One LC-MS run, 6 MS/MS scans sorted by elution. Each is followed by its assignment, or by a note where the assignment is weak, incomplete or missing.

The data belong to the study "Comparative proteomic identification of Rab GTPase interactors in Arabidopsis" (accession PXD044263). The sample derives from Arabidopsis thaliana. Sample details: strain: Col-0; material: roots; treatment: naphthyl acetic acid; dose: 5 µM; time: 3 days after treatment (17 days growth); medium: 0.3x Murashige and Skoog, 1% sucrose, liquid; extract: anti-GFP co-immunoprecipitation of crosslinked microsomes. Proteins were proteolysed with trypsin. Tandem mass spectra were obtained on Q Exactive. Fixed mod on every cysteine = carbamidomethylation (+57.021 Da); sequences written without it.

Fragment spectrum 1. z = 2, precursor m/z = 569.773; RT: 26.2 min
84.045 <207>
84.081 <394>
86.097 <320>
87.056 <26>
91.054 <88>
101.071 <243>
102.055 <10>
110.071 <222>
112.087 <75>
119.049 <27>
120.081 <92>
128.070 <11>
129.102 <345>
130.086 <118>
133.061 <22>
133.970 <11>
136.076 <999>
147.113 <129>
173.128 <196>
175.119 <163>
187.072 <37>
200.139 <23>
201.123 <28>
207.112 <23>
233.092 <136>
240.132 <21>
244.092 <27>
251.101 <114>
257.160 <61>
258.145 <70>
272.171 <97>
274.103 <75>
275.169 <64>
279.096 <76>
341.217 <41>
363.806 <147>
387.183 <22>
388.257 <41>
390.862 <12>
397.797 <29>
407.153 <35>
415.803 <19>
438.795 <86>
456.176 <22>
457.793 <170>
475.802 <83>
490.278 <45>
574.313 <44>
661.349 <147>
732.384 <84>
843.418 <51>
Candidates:
* YDQASGELQK - secure
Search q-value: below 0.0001
Peaks accounted for:
* 147.113 = y1
* 275.169 = y2
* 388.257 = y3
* 574.313 = y5
* 661.349 = y6
* 732.384 = y7
* 279.096 = b2
* 407.153 = b3
* 129.102 = y1-18
* 130.086 = y1-17
* 257.160 = y2-18
* 258.145 = y2-17
* 843.418 = y8-17
* 251.101 = a2
* 187.072 = int. GE
* 244.092 = int. DQ
* 274.103 = int. SGE
* 387.183 = int. SGEL
* 84.045 = imm. E-18
* 84.081 = imm. K-17
* 86.097 = imm. L/I
* 101.071 = imm. Q
* 102.055 = imm. E
* 136.076 = imm. Y

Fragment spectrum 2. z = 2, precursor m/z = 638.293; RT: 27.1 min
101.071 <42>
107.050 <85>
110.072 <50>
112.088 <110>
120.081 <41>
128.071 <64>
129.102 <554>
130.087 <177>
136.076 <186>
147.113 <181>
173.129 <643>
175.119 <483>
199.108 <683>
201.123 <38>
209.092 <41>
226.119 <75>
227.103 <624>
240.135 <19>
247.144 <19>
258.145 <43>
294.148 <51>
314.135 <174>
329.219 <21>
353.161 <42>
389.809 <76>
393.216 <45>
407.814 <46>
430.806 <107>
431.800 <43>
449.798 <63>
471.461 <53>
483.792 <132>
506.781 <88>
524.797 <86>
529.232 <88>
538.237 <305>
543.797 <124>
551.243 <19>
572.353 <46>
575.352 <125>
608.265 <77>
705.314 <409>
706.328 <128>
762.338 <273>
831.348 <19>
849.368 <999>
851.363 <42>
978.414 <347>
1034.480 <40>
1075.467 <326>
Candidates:
* SLPESGPGSSSDR - secure
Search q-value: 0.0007
Peaks accounted for:
* 175.119 = y1
* 551.243 = y5
* 608.265 = y6
* 705.314 = y7
* 353.161 = y7^2
* 762.338 = y8
* 849.368 = y9
* 978.414 = y10
* 1075.467 = y11
* 538.237 = y11^2
* 201.123 = b2
* 529.232 = y11-18^2
* 173.129 = a2
* 199.108 = int. PE-28
* 209.092 = int. PE-18
* 227.103 = int. PE
* 314.135 = int. PES
* 112.088 = imm. R-17

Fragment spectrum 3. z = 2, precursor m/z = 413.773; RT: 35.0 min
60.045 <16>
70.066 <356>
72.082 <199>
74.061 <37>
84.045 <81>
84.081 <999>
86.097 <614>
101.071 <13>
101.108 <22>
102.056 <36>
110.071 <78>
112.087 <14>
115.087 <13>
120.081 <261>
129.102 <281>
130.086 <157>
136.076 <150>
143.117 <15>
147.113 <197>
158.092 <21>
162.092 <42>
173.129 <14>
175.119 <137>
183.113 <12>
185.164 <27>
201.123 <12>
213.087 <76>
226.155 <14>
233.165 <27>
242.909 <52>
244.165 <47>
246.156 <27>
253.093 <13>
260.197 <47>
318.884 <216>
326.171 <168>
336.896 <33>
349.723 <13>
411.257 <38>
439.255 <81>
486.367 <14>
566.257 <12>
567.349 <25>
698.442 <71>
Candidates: none found

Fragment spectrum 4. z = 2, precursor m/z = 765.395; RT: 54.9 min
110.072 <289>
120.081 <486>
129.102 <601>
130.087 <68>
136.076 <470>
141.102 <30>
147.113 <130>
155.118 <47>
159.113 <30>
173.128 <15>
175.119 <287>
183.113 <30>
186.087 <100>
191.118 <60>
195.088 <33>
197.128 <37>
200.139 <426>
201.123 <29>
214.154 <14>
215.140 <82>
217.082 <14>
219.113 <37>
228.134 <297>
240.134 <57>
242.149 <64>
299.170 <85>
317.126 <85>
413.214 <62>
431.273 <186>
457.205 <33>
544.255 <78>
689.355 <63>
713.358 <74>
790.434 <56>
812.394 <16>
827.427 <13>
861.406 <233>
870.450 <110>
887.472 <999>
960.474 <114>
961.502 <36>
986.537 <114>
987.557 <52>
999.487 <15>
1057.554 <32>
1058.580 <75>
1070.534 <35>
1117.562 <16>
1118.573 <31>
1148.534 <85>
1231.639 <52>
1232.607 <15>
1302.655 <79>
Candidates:
* NIANMVPPFDQKR - secure
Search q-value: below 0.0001
Peaks accounted for:
* 175.119 = y1
* 431.273 = y3
* 790.434 = y6
* 887.472 = y7
* 986.537 = y8
* 1117.562 = y9
* 1231.639 = y10
* 1302.655 = y11
* 228.134 = b2
* 299.170 = b3
* 413.214 = b4
* 544.255 = b5
* 870.450 = y7-17
* 200.139 = a2
* 186.087 = int. AN
* 197.128 = int. VP
* 317.126 = int. ANM
* 457.205 = int. PPFD
* 713.358 = int. PPFDQK
* 120.081 = imm. F

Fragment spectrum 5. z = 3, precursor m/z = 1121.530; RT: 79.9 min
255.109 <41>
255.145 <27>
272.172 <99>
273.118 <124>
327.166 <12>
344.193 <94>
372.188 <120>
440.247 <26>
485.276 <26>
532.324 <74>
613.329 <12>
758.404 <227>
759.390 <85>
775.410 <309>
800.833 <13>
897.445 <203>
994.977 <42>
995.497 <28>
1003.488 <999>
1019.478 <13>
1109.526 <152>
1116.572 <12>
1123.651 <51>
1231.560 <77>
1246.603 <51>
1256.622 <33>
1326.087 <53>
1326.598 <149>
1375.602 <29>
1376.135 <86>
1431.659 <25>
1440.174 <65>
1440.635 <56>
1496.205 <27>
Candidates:
* GTNVLQVCCIPDPDYDNREIIDNEFLPR - probable
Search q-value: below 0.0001
Peaks accounted for:
* 272.172 = y2
* 532.324 = y4
* 775.410 = y6
* 758.404 = y12^2
* 897.445 = y14^2
* 1003.488 = y16^2
* 1109.526 = y18^2
* 1326.087 = y21^2
* 1496.205 = y24^2
* 273.118 = b3
* 372.188 = b4
* 485.276 = b5
* 613.329 = b6
* 255.145 = y2-17
* 994.977 = y16-17^2
* 255.109 = b3-18
* 344.193 = a4
* 1326.598 = y21^2 iso1

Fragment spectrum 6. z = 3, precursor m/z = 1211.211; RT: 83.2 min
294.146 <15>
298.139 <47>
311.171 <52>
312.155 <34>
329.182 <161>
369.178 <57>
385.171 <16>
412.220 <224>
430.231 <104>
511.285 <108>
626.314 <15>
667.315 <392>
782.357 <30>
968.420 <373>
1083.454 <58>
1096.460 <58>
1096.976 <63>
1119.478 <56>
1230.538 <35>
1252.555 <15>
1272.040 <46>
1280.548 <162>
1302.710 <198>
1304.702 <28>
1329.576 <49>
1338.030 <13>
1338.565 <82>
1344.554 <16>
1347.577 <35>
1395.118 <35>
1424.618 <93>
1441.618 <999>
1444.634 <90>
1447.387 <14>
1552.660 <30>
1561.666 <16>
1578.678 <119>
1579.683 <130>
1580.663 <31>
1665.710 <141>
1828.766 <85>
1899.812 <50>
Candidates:
* SIQTVDSIIDGPVDYEAYSHPNFDWDTYNNR - secure
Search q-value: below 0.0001
Peaks accounted for:
* 667.315 = y5
* 968.420 = y7
* 1083.454 = y8
* 1344.554 = y10
* 1441.618 = y11
* 1578.678 = y12
* 1665.710 = y13
* 1828.766 = y14
* 1899.812 = y15
* 1096.460 = y17^2
* 1280.548 = y21^2
* 329.182 = b3
* 430.231 = b4
* 1561.666 = y12-17
* 1272.040 = y21-17^2
* 311.171 = b3-18
* 312.155 = b3-17
* 412.220 = b4-18
* 511.285 = b5-18
* 626.314 = b6-18
* 369.178 = int. DGPV
* 1579.683 = y12 iso1